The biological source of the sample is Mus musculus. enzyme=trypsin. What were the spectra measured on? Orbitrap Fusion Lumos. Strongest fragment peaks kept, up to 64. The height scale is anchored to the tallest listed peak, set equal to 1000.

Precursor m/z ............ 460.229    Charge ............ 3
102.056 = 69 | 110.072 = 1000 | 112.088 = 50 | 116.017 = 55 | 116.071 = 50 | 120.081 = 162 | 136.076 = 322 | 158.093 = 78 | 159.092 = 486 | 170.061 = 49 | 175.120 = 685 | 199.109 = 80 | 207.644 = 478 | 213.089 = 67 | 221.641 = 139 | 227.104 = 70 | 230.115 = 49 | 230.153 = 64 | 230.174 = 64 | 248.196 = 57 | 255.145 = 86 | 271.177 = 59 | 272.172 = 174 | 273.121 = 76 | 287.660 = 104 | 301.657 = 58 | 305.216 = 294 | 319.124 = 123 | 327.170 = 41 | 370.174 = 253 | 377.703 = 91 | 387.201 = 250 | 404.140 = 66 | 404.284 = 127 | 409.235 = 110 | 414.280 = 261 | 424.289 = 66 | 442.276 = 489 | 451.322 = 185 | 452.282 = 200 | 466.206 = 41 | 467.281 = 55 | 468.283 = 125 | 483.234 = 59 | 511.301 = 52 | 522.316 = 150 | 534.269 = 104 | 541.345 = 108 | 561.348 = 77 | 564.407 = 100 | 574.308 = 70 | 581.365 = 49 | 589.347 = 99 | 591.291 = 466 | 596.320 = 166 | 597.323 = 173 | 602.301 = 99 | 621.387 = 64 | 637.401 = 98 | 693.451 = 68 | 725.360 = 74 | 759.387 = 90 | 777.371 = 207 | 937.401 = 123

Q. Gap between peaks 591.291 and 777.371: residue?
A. The spacing of 186.080 matches tryptophan (W), whose residue mass is 186.079.

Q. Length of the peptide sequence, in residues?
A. Number of residues: 8.

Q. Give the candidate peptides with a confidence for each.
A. [TMTpro]-HC[Carbamidomethyl]WGFPDR (prob. 0.99)

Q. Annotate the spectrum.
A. 175.120 (y1); 387.201 (y3); 534.269 (y4); 591.291 (y5); 777.371 (y6); 937.401 (y7); 442.276 (b1); 221.641 (b1^2); 602.301 (b2); 301.657 (b2^2); 158.093 (y1-NH3); 273.121 (y2-NH3); 370.174 (y3-NH3); 414.280 (a1); 574.308 (a2); 213.089 (internal-PD); 404.140 (internal-C[Carbamidomethyl]WG); 110.072 (imm. H); 112.088 (imm. R-NH3); 120.081 (imm. F); 159.092 (imm. W); 305.216 (cleaved tag)